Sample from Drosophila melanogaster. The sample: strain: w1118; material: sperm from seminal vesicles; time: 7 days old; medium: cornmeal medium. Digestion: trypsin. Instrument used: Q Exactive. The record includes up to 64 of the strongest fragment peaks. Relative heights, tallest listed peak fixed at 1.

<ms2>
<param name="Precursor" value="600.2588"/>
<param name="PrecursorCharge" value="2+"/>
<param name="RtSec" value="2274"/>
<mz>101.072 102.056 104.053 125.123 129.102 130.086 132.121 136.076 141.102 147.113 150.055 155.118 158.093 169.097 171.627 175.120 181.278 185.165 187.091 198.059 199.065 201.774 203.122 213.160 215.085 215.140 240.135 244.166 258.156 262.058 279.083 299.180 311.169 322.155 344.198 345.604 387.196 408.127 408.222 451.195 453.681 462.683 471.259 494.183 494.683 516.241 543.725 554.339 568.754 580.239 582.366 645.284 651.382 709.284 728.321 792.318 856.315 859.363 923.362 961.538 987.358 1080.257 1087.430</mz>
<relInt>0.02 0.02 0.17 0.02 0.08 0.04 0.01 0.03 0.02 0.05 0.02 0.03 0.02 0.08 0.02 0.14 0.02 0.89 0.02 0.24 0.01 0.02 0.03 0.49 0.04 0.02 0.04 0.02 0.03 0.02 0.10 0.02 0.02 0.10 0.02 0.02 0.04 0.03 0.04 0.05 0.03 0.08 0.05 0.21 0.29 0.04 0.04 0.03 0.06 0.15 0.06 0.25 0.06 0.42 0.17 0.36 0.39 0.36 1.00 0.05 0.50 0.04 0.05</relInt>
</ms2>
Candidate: LVMM(+15.99)EEEM(+15.99)R (99%)
Calculated mass: 1198.5032 Da
Error: -0.1 ppm
Cleavages seen: 8 of 8
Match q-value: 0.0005
Protein match: GH13165p (Rsph4a, Q9W1D3)
Neutral mass: 1198.503 Da
Marked peaks:
ion	m/z
y1	175.12
y2	322.16
y3	451.20
y4	580.24
y5	709.28
y6	856.32
y7	987.36
y7^2	494.18
y8^2	543.73
b2	213.16
b3	344.20
y1-17	158.09
y2-64	258.16
y3-64	387.20
y4-64	516.24
y5-64	645.28
y6-64	792.32
y7-64	923.36
a2	185.17
MM(+15.99) internal	279.08
MM(+15.99)E internal	408.13
E immonium	102.06
M immonium	104.05